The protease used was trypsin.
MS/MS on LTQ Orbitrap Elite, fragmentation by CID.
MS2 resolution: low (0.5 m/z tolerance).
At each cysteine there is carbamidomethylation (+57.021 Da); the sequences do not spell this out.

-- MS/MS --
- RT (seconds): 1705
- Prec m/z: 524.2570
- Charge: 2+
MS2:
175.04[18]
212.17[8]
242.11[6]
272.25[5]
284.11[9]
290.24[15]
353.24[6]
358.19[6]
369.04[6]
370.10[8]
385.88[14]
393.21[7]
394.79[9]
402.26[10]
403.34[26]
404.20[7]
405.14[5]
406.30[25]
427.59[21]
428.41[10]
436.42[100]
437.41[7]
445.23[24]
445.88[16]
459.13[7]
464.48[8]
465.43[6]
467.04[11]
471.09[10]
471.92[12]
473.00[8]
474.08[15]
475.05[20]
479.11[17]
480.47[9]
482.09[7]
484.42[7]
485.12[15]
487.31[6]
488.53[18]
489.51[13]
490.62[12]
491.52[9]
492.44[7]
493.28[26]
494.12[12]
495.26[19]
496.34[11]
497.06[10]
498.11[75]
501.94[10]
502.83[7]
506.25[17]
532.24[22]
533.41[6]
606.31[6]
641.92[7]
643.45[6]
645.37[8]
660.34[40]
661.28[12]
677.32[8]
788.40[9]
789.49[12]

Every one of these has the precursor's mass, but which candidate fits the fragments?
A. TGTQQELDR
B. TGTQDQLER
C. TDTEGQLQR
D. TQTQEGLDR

Final answer: A, TGTQQELDR. Matching the b and y ions to the spectrum gives 10 for A, 7 for B, 3 for C and 6 for D.

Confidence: high
Explained peaks: y1 = 175.04, y2 = 290.24, y3 = 403.34, y4 = 532.24, y5 = 660.34, y6 = 788.40, y6(2+) = 394.79, y7(2+) = 445.23, b6 = 645.37, y2-H2O = 272.25, y5-NH3 = 643.45, y7-H2O(2+) = 436.42, b3-H2O = 242.11, b4-H2O = 370.10, b5-H2O = 498.11, y3 isotope = 404.20, y4 isotope = 533.41, y5 isotope = 661.28